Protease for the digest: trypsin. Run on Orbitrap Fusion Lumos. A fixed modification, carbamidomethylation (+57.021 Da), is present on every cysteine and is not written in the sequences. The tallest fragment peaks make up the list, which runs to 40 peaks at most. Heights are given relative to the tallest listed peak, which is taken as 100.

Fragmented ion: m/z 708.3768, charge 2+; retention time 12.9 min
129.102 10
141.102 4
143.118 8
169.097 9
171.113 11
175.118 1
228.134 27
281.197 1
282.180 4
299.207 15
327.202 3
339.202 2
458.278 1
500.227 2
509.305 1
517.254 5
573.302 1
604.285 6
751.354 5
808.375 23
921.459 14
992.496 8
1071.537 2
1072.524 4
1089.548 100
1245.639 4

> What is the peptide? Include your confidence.
AVGVPALGFSPMNR - secure, 99%

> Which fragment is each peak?
141.102 PA-CO internal, 143.118 a2, 169.097 PA internal, 171.113 b2, 175.118 y1, 228.134 b3, 282.180 PAL internal, 299.207 a4, 327.202 b4, 339.202 PALG internal, 500.227 y4-NH3, 517.254 y4, 573.302 PALGFS internal, 604.285 y5, 751.354 y6, 808.375 y7, 921.459 y8, 992.496 y9, 1071.537 y10-H2O, 1072.524 y10-NH3, 1089.548 y10, 1245.639 y12